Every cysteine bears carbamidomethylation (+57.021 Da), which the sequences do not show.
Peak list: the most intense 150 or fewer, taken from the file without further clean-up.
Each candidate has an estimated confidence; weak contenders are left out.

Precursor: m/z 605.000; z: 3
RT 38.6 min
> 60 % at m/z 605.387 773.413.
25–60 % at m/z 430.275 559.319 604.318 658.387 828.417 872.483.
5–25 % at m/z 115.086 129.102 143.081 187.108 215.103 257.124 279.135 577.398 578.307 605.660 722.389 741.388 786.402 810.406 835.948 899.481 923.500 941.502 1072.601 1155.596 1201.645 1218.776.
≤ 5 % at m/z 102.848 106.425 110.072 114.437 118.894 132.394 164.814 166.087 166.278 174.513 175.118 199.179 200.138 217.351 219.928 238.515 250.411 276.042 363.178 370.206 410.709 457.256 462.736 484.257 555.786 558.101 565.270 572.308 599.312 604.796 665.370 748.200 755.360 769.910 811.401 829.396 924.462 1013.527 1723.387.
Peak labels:
a2 115.086
b2 143.081
y1 175.118
internal VD-CO 187.108
internal VD 215.103
b3 257.124
b4 370.206
y4 430.275
y5 559.319
b11^2+ 578.307
y6 658.387
y12^2+ 665.370
y13^2+ 722.389
b7 741.388
y7 773.413
b8-H2O 810.406
b8 828.417
y15^2+ 835.948
y8 872.483
b9-H2O 923.500
b9 941.502
y10 1072.601
b11 1155.596
y11 1201.645
Ranking:
  AANINKESIVDVEGVVR | 0.99
Elemental formula: C77H133N23O27
Calculated mass: 1811.9741 Da
Share of listed intensity explained: 63%
Cleavages seen: 13 of 16
Protein: Aspartate--tRNA ligase, cytoplasmic (DARS1, P14868)
Location: 105-121
Taxon: Homo sapiens
Measured neutral mass: 1811.978 Da

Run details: Source species: Homo sapiens. Note that fragmentation was by HCD.